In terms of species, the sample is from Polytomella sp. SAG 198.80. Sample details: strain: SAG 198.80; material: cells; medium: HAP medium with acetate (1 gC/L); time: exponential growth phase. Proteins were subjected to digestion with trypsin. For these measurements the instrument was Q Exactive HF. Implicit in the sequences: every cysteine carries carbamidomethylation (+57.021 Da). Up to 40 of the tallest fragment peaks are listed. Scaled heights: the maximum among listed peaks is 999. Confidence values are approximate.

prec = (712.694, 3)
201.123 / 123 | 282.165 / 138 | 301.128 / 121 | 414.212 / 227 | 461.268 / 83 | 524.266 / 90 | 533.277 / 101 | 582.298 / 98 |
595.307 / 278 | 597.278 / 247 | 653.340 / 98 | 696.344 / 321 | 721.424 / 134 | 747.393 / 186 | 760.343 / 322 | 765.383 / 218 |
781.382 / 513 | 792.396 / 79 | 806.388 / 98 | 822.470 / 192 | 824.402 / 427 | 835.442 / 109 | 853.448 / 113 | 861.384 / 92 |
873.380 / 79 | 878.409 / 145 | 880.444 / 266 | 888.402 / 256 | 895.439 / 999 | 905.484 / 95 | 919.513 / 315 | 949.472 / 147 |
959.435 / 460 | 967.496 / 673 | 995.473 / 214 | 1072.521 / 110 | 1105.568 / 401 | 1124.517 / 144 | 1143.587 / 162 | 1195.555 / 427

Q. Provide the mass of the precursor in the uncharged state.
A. Take the m/z, subtract 1.00728, multiply what remains by 3, and you get 2135.060 Da.

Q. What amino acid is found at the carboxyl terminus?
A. Arginine (R)

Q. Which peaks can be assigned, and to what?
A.
- 895.439: y8-CH4SO
- 967.496: b9
- 959.435: y8
- 824.402: y7-CH4SO
- 1105.568: y10-CH4SO
- 760.343: y6
- 696.344: y6-CH4SO
- 888.402: y7
- 597.278: y5
- 414.212: b3
- 301.128: b2
- 853.448: b8
- 1072.521: y9
- 835.442: b8-H2O
- 533.277: y5-CH4SO
- 582.298: b5
- 524.266: b10-NH3++

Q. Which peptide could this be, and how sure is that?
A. YHLPALASNPLAQYFAM[Oxidation]GR
Confidence: 0.99
Other possibilities: -

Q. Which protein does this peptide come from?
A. 5-methyltetrahydropteroyltriglutamate--homocysteine S-methyltransferase (PPAR00522_LOCUS6265, A0A7S0UVU7, Polytomella parva), residues 87 to 105; number of other genes with the same peptide: 1.

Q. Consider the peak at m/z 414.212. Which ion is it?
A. The signal at m/z 414.212 is annotated b3: the first 3 residues (YHL), charge 1+.

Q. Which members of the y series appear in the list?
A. y5, y6, y7, y8 and y9.